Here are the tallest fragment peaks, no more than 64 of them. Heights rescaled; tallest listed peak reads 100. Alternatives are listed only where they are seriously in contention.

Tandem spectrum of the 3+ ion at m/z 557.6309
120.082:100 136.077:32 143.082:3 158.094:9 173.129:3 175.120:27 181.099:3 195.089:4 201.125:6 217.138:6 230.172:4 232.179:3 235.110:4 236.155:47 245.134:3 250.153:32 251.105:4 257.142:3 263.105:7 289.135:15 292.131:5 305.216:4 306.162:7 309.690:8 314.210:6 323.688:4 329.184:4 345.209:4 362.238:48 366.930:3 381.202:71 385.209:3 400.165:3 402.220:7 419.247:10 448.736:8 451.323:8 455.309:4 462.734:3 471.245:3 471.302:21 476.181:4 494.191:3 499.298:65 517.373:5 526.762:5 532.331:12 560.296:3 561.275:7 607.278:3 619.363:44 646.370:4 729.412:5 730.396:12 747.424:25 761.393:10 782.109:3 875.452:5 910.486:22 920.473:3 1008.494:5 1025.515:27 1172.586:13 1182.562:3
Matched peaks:
mz,ion
120.082,immonium F
381.202,b4^2
499.298,b2
362.238,b1
619.363,y5
136.077,immonium Y
250.153,b2^2
175.120,y1
1025.515,y8
747.424,y6
910.486,y7
471.302,a2
289.135,y2-NH3
1172.586,y9
730.396,y6-NH3
532.331,y4
419.247,y3
761.393,b4
158.094,y1-NH3
561.275,b7-H2O^2
402.220,y3-NH3
263.105,int. FD
306.162,y2
201.125,int. SL
217.138,int. LM-CO
314.210,int. SLL
729.412,y6-H2O
1008.494,y8-NH3
526.762,b6^2
292.131,int. YQ
323.688,b3^2
329.184,int. QSL
235.110,int. FD-CO
305.216,intact tag
646.370,b3
245.134,int. LM
400.165,int. HFD
173.129,int. SL-CO
494.191,int. DYQS
462.734,b5^2
Best match: [TMTpro]-GHFDYQSLLMR - almost certain, 99%
Elemental formula: C69[13C]7H116N18[15N]2O20S
Explained intensity: 83%
Taxon: Mus musculus
Precursor neutral mass: 1669.871 Da
Order taken from the database: none

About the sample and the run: The material is from Mus musculus. Conditions of this sample: run type: fraction series; material: hippocampus; fraction: 8. Protease for the digest: trypsin. Which instrument and fragmentation? Orbitrap Exploris 480 and HCD.